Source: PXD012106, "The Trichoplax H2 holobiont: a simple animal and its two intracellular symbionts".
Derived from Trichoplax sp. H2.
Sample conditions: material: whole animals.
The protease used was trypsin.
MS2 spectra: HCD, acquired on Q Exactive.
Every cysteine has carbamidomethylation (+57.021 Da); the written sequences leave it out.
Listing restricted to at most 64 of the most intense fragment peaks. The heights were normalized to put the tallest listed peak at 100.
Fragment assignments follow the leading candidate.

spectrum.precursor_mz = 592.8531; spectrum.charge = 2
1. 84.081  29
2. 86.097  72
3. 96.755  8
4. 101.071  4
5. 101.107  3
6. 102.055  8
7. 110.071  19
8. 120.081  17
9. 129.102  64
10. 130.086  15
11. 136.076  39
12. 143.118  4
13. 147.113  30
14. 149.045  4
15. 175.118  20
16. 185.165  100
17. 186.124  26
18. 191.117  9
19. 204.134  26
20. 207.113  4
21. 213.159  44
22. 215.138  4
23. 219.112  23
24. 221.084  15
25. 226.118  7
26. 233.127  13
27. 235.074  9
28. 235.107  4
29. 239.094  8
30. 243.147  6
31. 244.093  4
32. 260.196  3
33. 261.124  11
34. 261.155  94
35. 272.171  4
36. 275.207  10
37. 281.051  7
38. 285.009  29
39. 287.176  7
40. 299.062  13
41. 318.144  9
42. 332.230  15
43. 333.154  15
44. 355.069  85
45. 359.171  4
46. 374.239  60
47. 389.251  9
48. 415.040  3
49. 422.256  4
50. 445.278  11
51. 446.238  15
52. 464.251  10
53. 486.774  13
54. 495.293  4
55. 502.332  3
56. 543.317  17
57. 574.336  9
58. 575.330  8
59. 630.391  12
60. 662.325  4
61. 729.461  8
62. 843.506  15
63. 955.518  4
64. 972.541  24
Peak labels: 147.113 [y(1) +K] | 275.207 [y(2) +K] | 389.251 [y(3) +N] | 502.332 [y(4) +L] | 630.391 [y(5) +Q] | 729.461 [y(6) +V] | 843.506 [y(7) +N] | 422.256 [y(7)^2] | 972.541 [y(8) +E] | 486.774 [y(8)^2] | 543.317 [y(9)^2 +L] | 213.159 [b(2) +VL] | 129.102 [y(1)-H2O] | 130.086 [y(1)-NH3] | 955.518 [y(8)-NH3] | 185.165 [a(2)] | 84.081 [imm(K-NH3)] | 86.097 [imm(L/I)] | 101.071 [imm(Q)] | 101.107 [imm(K)] | 102.055 [imm(E)]
Ranked matches:
1. VLENVQLNKK (99%)
Mass error: -0.7 ppm
Backbone bonds with an ion: 9 of 9
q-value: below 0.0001
Protein: Eukaryotic translation initiation factor 3 subunit L (TRIADDRAFT_63682, B3RPY6)
Position in protein: 319-328
Precursor neutral mass: 1183.692 Da
Residues the ladder does not order: none